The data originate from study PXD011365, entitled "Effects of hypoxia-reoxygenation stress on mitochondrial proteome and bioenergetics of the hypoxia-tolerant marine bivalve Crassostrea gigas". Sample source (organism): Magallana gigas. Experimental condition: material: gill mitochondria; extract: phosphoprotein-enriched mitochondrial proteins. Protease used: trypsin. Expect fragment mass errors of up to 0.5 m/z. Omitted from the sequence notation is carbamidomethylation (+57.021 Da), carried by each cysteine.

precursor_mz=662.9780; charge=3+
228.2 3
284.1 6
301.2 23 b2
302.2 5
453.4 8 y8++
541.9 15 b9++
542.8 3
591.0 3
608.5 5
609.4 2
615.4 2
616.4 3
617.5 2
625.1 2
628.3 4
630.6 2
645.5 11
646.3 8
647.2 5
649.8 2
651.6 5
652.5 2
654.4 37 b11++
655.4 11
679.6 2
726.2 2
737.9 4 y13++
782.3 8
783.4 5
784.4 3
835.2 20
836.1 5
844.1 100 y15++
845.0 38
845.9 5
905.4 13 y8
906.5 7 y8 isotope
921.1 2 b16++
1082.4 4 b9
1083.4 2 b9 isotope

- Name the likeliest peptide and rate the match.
  YHPDKNPDDPEAADKFK
Assignment confidence: 0.99

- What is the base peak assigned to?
  mz=844.1; ion=y15++; description=the last 15 residues (PDKNPDDPEAADKFK), charge 2+